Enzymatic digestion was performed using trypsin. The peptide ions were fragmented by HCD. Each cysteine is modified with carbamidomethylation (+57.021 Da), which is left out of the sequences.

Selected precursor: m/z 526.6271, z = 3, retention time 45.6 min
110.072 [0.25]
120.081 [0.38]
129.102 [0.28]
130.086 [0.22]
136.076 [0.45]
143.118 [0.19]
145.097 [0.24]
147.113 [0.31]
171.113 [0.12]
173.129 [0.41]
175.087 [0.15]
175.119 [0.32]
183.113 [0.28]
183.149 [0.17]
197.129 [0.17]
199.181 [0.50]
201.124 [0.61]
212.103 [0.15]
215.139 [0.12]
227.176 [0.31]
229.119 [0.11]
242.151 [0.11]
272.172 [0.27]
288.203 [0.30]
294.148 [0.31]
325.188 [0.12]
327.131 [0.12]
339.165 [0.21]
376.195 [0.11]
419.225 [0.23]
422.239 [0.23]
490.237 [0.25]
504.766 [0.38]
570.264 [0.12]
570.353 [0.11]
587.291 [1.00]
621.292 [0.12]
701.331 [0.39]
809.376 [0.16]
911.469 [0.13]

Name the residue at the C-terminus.
It is arginine (R).

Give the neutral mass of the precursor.
1576.859 Da, i.e. (m/z − 1.00728) × 3.

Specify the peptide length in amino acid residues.
A total of 14 residues.

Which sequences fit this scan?
1. LLLTEPPLNPNSNR (99%)

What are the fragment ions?
587.291 = y5, 199.181 = a2, 701.331 = y6, 504.766 = y9^2, 175.119 = y1, 227.176 = b2, 294.148 = y5^2, 490.237 = y4, 422.239 = internal-PPLN, 911.469 = y8, 570.264 = y5-17, 325.188 = internal-PLN, 376.195 = y3, 570.353 = b5

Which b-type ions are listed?
b2 and b5.

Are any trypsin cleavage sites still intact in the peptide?
Zero missed sites.

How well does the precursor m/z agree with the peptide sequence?
The calculated m/z equals 526.6264; accordingly, the error equals +1.4 ppm.